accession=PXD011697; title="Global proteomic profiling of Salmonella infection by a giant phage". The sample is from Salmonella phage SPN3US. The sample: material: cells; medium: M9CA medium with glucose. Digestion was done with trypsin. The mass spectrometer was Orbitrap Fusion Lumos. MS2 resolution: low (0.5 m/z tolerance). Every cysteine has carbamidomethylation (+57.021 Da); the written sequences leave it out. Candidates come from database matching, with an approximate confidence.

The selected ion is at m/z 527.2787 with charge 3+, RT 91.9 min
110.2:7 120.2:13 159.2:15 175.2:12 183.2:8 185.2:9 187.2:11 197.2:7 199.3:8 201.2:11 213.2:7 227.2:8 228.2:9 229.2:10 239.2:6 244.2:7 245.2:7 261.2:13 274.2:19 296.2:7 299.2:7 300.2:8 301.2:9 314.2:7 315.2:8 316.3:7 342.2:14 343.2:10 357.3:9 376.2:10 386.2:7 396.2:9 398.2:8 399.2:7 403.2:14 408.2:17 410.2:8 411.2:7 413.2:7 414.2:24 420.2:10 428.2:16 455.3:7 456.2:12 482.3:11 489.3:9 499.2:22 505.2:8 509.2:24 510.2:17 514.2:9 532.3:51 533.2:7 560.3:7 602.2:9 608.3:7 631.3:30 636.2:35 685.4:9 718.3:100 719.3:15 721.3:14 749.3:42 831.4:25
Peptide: IM(+15.99)FPMIISVEEVR - 95%
Molecular formula: C71H118N16O20S2; Precursor mass error: -0.4 ppm; Matched intensity: 48%; Bond coverage: 11 of 12; Precursor neutral mass: 1578.814 Da; Order not shown by the fragments: I1-M2
Peak annotations: y1 at 175.2 | y2 at 274.2 | y3 at 403.2 | y4 at 532.3 | y5 at 631.3 | y6 at 718.3 | y7 at 831.4 | b2 at 261.2 | b3 at 408.2 | b4 at 505.2 | b5 at 636.2 | b6 at 749.3 | y3-NH3 at 386.2 | y4-H2O at 514.2 | a5 at 608.3 | imm F at 120.2 | y4 M+1 at 533.2 | y6 M+1 at 719.3